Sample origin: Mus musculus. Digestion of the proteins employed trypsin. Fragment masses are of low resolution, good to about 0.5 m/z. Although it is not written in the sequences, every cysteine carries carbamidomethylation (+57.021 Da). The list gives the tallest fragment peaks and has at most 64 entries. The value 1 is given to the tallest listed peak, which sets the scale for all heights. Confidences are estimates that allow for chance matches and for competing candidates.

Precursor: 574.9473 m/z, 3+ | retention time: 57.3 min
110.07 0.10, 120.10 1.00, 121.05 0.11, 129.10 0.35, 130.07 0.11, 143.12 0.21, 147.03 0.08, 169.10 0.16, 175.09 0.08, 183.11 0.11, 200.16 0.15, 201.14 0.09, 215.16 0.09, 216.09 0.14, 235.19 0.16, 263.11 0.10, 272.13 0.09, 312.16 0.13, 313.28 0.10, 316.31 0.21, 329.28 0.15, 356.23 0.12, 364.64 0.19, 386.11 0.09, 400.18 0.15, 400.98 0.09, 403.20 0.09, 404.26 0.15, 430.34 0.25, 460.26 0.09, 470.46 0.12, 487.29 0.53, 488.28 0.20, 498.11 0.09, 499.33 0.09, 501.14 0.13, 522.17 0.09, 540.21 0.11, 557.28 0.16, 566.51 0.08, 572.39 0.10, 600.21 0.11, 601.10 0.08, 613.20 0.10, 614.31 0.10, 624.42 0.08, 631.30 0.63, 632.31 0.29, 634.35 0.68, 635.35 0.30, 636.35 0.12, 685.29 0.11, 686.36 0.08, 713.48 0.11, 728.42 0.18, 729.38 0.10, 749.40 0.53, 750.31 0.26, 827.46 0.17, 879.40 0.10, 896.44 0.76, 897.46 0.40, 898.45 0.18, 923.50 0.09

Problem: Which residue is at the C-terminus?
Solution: Arginine, symbol R.

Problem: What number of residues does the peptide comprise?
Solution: Length: 15 residues.

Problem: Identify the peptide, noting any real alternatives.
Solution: NLKCDPVFDFGTGPR
Probability correct: 99%

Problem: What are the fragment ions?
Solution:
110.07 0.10 ?, 120.10 1.00 Imm-F, 121.05 0.11 ?, 129.10 0.35 ?, 130.07 0.11 ?, 143.12 0.21 ?, 147.03 0.08 ?, 169.10 0.16 ?, 175.09 0.08 y(1)+, 183.11 0.11 ?, 200.16 0.15 a(2)+, 201.14 0.09 ?, 215.16 0.09 ?, 216.09 0.14 ?, 235.19 0.16 ?, 263.11 0.10 ?, 272.13 0.09 y(2)+, 312.16 0.13 ?, 313.28 0.10 ?, 316.31 0.21 b(5)++, 329.28 0.15 y(3)+, 356.23 0.12 b(3)+, 364.64 0.19 ?, 386.11 0.09 ?, 400.18 0.15 ?, 400.98 0.09 ?, 403.20 0.09 ?, 404.26 0.15 ?, 430.34 0.25 y(4)+, 460.26 0.09 ?, 470.46 0.12 ?, 487.29 0.53 y(5)+, 488.28 0.20 y(5)+ isotope, 498.11 0.09 ?, 499.33 0.09 ?, 501.14 0.13 ?, 522.17 0.09 ?, 540.21 0.11 ?, 557.28 0.16 ?, 566.51 0.08 ?, 572.39 0.10 ?, 600.21 0.11 ?, 601.10 0.08 ?, 613.20 0.10 ?, 614.31 0.10 ?, 624.42 0.08 ?, 631.30 0.63 b(5)+, 632.31 0.29 b(5)+ isotope, 634.35 0.68 y(6)+, 635.35 0.30 y(6)+ isotope, 636.35 0.12 ?, 685.29 0.11 ?, 686.36 0.08 ?, 713.48 0.11 ?, 728.42 0.18 b(6)+, 729.38 0.10 b(6)+ isotope, 749.40 0.53 y(7)+, 750.31 0.26 y(7)+ isotope, 827.46 0.17 b(7)+, 879.40 0.10 ?, 896.44 0.76 y(8)+, 897.46 0.40 y(8)+ isotope, 898.45 0.18 ?, 923.50 0.09 ?

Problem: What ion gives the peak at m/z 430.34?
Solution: The ion y(4)+ accounts for m/z 430.34: the last 4 residues (TGPR), charge 1+.

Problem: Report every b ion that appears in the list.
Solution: b3, b5, b6 and b7.

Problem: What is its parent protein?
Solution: Eukaryotic translation initiation factor 2A (Eif2a, Q8BJW6), residues 303 to 317.

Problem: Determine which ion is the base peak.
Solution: m/z 120.10 is due to Imm-F, that is, the immonium ion of phenylalanine.